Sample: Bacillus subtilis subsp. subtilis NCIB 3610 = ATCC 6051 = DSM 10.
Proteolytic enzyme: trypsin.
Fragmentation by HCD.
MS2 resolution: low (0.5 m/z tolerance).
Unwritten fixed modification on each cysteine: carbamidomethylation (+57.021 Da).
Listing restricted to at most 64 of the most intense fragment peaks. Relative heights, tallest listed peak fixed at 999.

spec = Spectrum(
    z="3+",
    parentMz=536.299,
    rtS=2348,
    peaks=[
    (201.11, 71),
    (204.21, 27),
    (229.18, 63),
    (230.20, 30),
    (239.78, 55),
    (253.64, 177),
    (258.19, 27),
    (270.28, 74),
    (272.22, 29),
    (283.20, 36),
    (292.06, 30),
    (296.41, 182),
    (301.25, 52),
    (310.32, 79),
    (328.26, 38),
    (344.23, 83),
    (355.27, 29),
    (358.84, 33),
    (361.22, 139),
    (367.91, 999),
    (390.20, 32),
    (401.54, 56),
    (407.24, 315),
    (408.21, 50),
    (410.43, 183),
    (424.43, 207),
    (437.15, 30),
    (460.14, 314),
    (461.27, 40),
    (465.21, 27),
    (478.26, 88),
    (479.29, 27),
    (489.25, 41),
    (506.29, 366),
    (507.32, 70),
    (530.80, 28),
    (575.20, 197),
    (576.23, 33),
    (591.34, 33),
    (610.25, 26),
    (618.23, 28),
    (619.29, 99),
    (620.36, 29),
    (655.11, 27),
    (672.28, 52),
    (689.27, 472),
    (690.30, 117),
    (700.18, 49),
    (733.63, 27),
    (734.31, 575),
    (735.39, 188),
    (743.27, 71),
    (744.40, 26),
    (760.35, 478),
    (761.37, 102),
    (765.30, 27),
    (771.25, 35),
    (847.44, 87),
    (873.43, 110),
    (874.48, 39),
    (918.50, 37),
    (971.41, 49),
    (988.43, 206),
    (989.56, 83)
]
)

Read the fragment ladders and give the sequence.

With m/z 536.299 and charge 3+, the precursor has a neutral mass of 1605.875 Da.

y ladder from the C-terminus, baseline water + proton = 19.018:
y2 361.22: +342.20 = a gap consistent with R + W
y3 460.14: +98.92 = V
y4 575.20: +115.06 = D
y5 689.27: +114.07 = N
y6 760.35: +71.08 = A
y7 873.43: +113.08 = L/I
y8 988.43: +115.00 = D
Remainder from the last y ion to MH+: 618.45 = an unread stretch

b series from the N-terminal end, starting value H+ (1.007):
b2 270.28: +269.27 = a gap consistent with L/I + R
b3 407.24: +136.96 = H
b4 506.29: +99.05 = V
b5 619.29: +113.00 = L/I
b6 734.31: +115.02 = D
b7 847.44: +113.13 = L/I
b8 918.50: +71.06 = A

Reading, N- to C-terminus: <gap 269.27>HVLDLANDV<gap 342.20> (unresolved stretches are given as masses). Each L may be isoleucine.

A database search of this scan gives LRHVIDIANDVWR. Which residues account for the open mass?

The gap of 269.27 is LR, calculated 269.185.
The gap of 342.20 is WR, calculated 342.180.
The peptide's calculated mass is 1605.874 Da.

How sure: very strong, 99%
Peak labels: b4++ 253.64, b2+ 270.28, y2+ 361.22, b6++ 367.91, b3-NH3+ 390.20, b3+ 407.24, b3+ isotope 408.21, b7++ 424.43, y7++ 437.15, y3+ 460.14, y3+ isotope 461.27, a4+ or b12+++ 478.26, b4-NH3+ 489.25, b4+ 506.29, b4+ isotope 507.32, y4+ 575.20, y4+ isotope 576.23, b5+ 619.29, b5+ isotope 620.36, y5-NH3+ 672.28, y5+ 689.27, y5+ isotope 690.30, b6+ 734.31, b6+ isotope 735.39, y6-NH3+ 743.27, y6-NH3+ isotope 744.40, y6+ 760.35, y6+ isotope 761.37, b7+ 847.44, y7+ 873.43, y7+ isotope 874.48, b8+ 918.50, y8-NH3+ 971.41, y8+ 988.43, y8+ isotope 989.56